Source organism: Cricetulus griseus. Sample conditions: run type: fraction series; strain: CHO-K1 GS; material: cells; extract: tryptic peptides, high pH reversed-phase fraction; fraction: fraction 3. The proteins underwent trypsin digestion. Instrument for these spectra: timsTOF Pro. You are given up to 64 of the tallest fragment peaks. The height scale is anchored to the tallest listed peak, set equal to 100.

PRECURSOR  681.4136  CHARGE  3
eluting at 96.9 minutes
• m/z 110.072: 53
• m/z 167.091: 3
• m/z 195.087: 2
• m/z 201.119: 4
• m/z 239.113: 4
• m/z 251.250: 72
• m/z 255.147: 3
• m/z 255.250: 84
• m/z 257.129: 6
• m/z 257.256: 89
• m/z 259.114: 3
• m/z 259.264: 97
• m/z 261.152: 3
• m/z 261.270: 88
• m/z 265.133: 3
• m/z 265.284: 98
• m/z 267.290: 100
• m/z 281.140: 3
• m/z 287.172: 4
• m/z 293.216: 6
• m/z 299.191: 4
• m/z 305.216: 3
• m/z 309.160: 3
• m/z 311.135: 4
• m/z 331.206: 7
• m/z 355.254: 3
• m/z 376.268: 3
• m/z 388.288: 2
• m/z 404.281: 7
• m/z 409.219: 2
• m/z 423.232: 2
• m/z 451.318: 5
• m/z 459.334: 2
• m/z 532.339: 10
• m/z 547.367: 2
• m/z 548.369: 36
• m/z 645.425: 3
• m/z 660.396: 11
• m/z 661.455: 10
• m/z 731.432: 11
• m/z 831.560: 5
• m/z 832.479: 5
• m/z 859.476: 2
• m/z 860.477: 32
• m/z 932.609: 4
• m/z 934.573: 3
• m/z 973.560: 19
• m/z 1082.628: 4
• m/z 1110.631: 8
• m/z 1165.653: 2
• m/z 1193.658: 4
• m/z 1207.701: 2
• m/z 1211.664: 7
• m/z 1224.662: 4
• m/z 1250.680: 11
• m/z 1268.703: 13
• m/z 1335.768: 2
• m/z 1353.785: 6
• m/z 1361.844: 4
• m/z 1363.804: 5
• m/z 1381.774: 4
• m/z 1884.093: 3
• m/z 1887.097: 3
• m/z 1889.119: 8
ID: (+304.21)-VQQAELHTGILPK(+304.21)
Match probability: 0.99
Close rivals: none close
PTMs: a TMTpro tag on the N-terminus and a TMTpro tag on K13; Intensity explained: 24%; Backbone bonds with an ion: 11 of 12; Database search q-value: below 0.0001; Neutral mass: 2041.219 Da; Order not shown by the fragments: G9-I10
Interpreted peaks: H immonium at 110.072; whole tag at 305.216; b1 at 404.281; internal LHTG at 409.219; y1 at 451.318; b2 at 532.339; y2 at 548.369; b3 at 660.396; y3 at 661.455; b4 at 731.432; y5 at 831.560; a5 at 832.479; b5 at 860.477; y6 at 932.609; b6 at 973.560; b8-H2O at 1193.658; b8 at 1211.664; b9-H2O at 1250.680; b10 at 1381.774